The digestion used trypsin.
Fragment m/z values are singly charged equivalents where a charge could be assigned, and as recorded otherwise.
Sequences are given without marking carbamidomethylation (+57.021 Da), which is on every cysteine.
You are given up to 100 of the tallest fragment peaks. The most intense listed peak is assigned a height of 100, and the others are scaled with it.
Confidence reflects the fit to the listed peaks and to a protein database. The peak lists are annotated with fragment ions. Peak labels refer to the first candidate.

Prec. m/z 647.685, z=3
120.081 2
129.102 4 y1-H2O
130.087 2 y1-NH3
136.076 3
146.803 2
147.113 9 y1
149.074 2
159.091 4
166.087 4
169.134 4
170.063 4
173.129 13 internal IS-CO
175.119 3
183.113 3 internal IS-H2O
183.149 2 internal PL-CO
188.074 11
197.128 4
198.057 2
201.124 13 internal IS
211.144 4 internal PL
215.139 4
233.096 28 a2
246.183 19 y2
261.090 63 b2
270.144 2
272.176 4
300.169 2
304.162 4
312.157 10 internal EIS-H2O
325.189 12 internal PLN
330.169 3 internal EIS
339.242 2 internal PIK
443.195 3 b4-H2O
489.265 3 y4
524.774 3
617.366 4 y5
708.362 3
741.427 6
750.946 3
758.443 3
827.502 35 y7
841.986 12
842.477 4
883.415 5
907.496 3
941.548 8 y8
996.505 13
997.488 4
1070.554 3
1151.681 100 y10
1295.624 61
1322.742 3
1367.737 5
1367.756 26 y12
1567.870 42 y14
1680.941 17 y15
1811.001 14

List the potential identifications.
{"MEISLSEPLNPIKQDVK": "99%"}

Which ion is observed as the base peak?
m/z 1151.681 is labelled y10, which refers to the last 10 residues (PLNPIKQDVK), charge 1+.

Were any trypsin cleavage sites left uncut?
1, located after K13.

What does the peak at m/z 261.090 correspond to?
The peak at m/z 261.090 is b2: the first 2 residues (ME), charge 1+.